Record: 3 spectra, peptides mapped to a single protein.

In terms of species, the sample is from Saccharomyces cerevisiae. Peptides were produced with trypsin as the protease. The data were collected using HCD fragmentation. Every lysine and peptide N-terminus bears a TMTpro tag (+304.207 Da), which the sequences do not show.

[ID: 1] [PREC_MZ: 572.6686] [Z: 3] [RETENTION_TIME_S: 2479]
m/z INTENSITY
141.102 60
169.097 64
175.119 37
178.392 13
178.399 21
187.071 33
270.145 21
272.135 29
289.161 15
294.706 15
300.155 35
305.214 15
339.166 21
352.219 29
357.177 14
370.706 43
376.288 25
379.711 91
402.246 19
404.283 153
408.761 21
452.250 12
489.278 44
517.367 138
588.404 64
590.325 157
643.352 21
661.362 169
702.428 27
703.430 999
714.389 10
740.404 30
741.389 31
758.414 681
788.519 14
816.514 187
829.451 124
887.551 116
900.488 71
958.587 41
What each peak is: 141.10 int(AP-28) | 169.10 int(AP) | 175.12 y1 | 187.07 int(AD) | 270.15 int(PAT) | 272.14 y2-17 | 289.16 y2 | 300.16 int(IAD) | 305.21 tag ion | 357.18 int(PATS) | 370.71 y7-18^2 | 376.29 a1 | 379.71 y7^2 | 402.25 y3 | 404.28 b1 | 489.28 y4 | 517.37 b2 | 588.40 b3 | 590.33 y5 | 643.35 y6-18 | 661.36 y6 | 703.43 b4 | 740.40 y7-18 | 741.39 y7-17 | 758.41 y7 | 788.52 a5 | 816.51 b5 | 829.45 y8 | 887.55 b6 | 900.49 y9 | 958.59 b7
Best hit: VIADLAAPATSINR
Assignment confidence: near certain

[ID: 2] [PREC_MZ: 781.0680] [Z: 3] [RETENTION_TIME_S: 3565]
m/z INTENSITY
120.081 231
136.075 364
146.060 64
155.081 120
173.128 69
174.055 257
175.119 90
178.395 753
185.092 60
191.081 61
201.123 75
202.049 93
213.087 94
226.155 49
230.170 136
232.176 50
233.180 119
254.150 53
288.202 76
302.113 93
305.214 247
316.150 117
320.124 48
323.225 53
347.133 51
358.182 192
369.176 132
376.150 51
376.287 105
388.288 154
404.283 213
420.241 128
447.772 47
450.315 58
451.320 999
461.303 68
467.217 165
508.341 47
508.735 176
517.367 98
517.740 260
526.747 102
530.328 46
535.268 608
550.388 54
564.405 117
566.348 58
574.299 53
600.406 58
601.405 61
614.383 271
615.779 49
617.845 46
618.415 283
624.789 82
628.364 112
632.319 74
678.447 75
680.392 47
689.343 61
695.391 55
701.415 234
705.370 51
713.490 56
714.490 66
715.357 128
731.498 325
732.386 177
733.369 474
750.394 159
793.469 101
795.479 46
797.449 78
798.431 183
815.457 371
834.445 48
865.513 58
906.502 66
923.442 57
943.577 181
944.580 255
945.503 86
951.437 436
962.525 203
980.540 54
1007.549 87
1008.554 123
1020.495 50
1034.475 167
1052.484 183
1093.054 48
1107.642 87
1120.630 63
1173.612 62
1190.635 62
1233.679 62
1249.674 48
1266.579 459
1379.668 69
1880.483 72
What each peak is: 120.08 imm F | 136.08 imm Y | 173.13 int(TV-28) | 185.09 int(DP-28) | 201.12 int(TV) | 213.09 int(DP) | 302.11 int(TW[Dioxidation]-18) | 305.21 tag ion | 316.15 int(TVD) | 320.12 int(TW[Dioxidation]) | 420.24 b1 | 451.32 y1 | 535.27 b2 | 614.38 y2 | 632.32 b3 | 701.42 y3 | 705.37 a4 | 715.36 b4-18 | 733.37 b4 | 797.45 y4-18 | 798.43 y4-17 | 815.46 y4 | 923.44 a5 | 945.50 y5-17 | 951.44 b5 | 962.53 y5 | 1034.48 b6-18 | 1052.48 b6 | 1173.61 y7-17 | 1190.64 y7 | 1266.58 b8 | 1379.67 b9
Best hit: DDPTW[Dioxidation]TVDLFNSYK
Assignment confidence: very likely

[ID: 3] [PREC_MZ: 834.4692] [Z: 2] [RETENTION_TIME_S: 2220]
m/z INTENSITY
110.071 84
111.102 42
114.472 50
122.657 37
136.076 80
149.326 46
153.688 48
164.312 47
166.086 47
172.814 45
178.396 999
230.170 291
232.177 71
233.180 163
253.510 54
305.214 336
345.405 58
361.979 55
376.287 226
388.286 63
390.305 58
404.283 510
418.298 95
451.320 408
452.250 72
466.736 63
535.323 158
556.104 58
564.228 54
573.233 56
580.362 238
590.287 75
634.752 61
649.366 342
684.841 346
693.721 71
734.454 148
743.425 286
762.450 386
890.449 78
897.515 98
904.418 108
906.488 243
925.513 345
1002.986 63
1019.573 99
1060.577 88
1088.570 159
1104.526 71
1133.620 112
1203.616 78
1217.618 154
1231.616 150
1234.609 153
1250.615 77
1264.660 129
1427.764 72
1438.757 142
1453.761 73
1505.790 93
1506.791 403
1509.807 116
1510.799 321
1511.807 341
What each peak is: 136.08 imm Y | 305.21 tag ion | 376.29 a1 | 404.28 b1 | 451.32 y1 | 535.32 b2 | 580.36 y2 | 649.37 b3 | 734.45 a4 | 743.43 y3 | 762.45 b4 | 897.52 a5 | 906.49 y4 | 925.51 b5 | 1019.57 y5 | 1060.58 a6 | 1088.57 b6 | 1133.62 y6 | 1217.62 b7 | 1264.66 y7
Best hit: VMNLYYEK
Assignment confidence: near certain

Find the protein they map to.
1,3-beta-glucanosyltransferase GAS1 (GAS1, P22146).

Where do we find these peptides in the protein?
VIADLAAPATSINR (114-127), DDPTWTVDLFNSYK (128-141), VMNLYYEK (430-437).

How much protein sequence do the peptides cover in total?
36 of the 559 residues, or 6%.